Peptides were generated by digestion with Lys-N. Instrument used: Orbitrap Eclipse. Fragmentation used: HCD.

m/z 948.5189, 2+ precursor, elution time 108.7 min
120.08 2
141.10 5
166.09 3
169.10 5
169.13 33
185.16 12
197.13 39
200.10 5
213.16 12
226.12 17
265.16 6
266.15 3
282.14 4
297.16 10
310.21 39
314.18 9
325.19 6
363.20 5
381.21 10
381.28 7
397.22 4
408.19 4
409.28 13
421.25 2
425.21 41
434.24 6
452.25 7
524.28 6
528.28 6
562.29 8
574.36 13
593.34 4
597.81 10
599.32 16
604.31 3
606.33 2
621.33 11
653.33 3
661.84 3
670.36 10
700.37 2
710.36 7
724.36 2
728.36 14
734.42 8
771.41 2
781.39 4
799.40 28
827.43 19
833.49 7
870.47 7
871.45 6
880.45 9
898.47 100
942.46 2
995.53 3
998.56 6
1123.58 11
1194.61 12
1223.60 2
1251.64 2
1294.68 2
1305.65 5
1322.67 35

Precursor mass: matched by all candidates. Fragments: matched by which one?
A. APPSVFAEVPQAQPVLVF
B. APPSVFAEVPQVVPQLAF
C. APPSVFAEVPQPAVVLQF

Best fit: A

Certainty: very strong, 98%
Annotated peaks: {"immonium F": 120.08, "a2": 141.10, "y1": 166.09, "b2": 169.10, "int VP-CO": 169.13, "int VL-CO": 185.16, "int VP": 197.13, "int QA": 200.10, "int VL": 213.16, "int PQ": 226.12, "y2": 265.16, "b3": 266.15, "int PPS": 282.14, "int PQA": 297.16, "int PVL": 310.21, "int VPQ": 325.19, "int PPSV": 381.21, "int PVLV": 409.28, "int PQAQ": 425.21, "b5-H2O": 434.24, "b5": 452.25, "int PPSVF": 528.28, "y5": 574.36, "b6": 599.32, "int PQAQPV": 621.33, "b7": 670.36, "b8-H2O": 781.39, "b8": 799.40, "a9": 870.47, "b9-H2O": 880.45, "b9": 898.47, "y9": 998.56, "b11": 1123.58, "b12": 1194.61, "a13": 1294.68, "b13-NH3": 1305.65, "b13": 1322.67}